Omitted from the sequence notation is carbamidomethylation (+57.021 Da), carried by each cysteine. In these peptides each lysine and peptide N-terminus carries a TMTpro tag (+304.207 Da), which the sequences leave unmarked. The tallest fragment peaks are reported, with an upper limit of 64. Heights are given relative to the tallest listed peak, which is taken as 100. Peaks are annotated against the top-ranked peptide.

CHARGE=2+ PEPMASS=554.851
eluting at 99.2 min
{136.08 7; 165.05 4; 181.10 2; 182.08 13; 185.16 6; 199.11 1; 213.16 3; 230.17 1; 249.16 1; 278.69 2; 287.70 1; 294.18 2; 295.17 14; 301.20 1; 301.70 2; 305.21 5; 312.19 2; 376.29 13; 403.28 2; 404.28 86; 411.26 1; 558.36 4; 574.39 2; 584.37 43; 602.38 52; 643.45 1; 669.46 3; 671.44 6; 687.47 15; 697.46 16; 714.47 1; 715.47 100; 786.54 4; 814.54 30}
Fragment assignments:
ion	m/z
y1 +Y	182.08
y2 +L	295.17
b1 +V	404.28
b3 +PT	602.38
b4 +L	715.47
b5 +V	814.54
b3-H2O	584.37
b4-H2O	697.46
a1	376.29
a3	574.39
a4	687.47
a5	786.54
int. PT-H2O	181.10
int. LV-CO	185.16
int. PT	199.11
int. LV	213.16
int. PTL-H2O	294.18
int. PTL	312.19
int. PTLV	411.26
imm. Y	136.08
intact tag	305.21
ID: VPTLVLY
Chance of being right: 0.98
Also possible: none found
PTMs: only the fixed ones | Chemical formula: C48[13C]7H90N8[15N]2O13 | Monoisotopic mass: 1107.6864 Da | Bond coverage: 5 of 6 | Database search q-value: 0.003 | Precursor neutral mass: 1107.687 Da | Specificity: one end was not made by the enzyme

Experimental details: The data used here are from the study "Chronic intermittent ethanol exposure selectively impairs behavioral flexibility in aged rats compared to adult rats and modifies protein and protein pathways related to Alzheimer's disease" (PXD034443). The sample analysed here came from Rattus norvegicus. Sample conditions: material: hippocampus; time: young adult (8 weeks old at start); tmt mix: ethanol gavage and water gavage rats; fraction: 14. Enzymatic digestion was performed using trypsin. Instrument of acquisition: Q Exactive HF.